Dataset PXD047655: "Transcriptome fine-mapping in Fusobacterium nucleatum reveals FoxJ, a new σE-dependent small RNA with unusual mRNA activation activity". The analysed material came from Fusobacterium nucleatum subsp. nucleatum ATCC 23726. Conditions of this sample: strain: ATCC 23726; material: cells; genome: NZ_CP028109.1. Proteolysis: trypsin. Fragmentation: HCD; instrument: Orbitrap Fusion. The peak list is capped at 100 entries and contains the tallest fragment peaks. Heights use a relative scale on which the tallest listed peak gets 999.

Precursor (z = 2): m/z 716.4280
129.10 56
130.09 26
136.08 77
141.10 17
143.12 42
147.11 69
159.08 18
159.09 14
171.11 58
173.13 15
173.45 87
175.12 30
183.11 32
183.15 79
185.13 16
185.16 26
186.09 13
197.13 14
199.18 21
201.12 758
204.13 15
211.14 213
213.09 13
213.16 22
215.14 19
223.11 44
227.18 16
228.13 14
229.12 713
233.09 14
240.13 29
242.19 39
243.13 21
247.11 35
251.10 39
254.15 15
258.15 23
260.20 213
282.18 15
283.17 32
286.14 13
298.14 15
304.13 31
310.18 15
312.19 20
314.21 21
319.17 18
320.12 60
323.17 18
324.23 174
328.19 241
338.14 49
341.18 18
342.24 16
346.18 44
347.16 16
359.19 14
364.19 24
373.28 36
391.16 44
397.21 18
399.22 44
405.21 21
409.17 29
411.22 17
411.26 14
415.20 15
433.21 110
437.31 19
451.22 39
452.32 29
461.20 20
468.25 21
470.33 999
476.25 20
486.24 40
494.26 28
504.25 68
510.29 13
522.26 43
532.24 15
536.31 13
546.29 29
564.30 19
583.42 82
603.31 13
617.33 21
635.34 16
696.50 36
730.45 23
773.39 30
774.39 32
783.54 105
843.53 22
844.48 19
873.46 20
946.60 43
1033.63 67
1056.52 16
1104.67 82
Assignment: DLVASYSLIPLLK, probability 99%
Modified residues: none
Mass error: +2.1 ppm
Explained intensity: 78%
Backbone bonds with an ion: 11 of 12
From protein: DUF4132 domain-containing protein (HMPREF0397_1478, D5RE43)
Labelled peaks: 147.11: y1, 260.20: y2, 373.28: y3, 470.33: y4, 583.42: y5, 696.50: y6, 783.54: y7, 946.60: y8, 1033.63: y9, 1104.67: y10, 229.12: b2, 328.19: b3, 399.22: b4, 129.10: y1-H2O, 130.09: y1-NH3, 242.19: y2-H2O, 452.32: y4-H2O, 310.18: b3-H2O, 468.25: b5-H2O, 201.12: a2, 143.12: int(VA-CO), 159.08: int(AS), 171.11: int(VA), 183.15: int(IP-CO), 185.16: int(LV-CO), 199.18: int(LI-CO), 211.14: int(IP), 213.16: int(LV), 223.11: int(SY-CO), 227.18: int(LI), 233.09: int(SY-H2O), 240.13: int(VAS-H2O), 251.10: int(SY), 258.15: int(VAS), 314.21: int(SLI), 320.12: int(SYS-H2O), 324.23: int(LIP), 338.14: int(SYS), 346.18: int(YSL-H2O), 364.19: int(YSL), 409.17: int(ASYS), 411.26: int(SLIP), 437.31: int(LIPL), 451.22: int(SYSL), 136.08: imm Y